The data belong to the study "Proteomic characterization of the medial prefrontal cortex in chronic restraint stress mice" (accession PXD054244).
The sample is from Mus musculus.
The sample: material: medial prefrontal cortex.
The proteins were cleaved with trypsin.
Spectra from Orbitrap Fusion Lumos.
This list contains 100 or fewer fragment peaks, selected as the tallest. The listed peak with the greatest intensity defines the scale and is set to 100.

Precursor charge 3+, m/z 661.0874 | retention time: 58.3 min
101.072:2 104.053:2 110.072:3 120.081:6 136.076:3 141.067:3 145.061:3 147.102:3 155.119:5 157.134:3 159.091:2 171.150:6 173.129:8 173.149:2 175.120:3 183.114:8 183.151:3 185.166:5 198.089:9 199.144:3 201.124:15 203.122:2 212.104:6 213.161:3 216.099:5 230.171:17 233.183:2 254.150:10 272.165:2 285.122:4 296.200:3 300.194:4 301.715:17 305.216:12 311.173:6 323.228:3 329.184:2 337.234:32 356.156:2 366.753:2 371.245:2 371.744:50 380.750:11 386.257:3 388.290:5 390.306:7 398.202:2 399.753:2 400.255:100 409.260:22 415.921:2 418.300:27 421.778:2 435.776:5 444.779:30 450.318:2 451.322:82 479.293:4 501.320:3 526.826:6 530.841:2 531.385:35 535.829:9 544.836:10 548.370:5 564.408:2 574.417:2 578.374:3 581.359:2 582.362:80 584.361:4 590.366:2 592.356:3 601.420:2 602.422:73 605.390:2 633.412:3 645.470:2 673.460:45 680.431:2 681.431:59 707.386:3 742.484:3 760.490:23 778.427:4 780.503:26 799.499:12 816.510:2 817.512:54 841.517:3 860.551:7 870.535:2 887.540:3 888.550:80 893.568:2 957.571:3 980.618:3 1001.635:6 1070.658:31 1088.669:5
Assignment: (+304.21)-ILAASGALSLVVMK(+304.21), 99%
Error: +5.1 ppm
Taxon: Mus musculus
Precursor neutral mass: 1980.240 Da
Assigned peaks:
- imm M, 104.053
- int. SG, 145.061
- int. VV-CO, 171.150
- int. LS-CO, 173.129
- int. LS-H2O, 183.114
- int. LV-CO, 185.166
- int. ASG-H2O, 198.089
- int. VV, 199.144
- int. LS, 201.124
- int. LV, 213.161
- int. ASG, 216.099
- int. SLV, 300.194
- cleaved tag, 305.216
- int. SGAL, 329.184
- a1+, 390.306
- b1+, 418.300
- y1+, 451.322
- b2+, 531.385
- y2+, 582.362
- b3+, 602.422
- b4+, 673.460
- y3+, 681.431
- b5-H2O+, 742.484
- b5+, 760.490
- y4+, 780.503
- b6-H2O+, 799.499
- b6+, 817.512
- a7+, 860.551
- b7-H2O+, 870.535
- b7+, 888.550
- y6+, 980.618
- b8+, 1001.635
- b9-H2O+, 1070.658
- b9+, 1088.669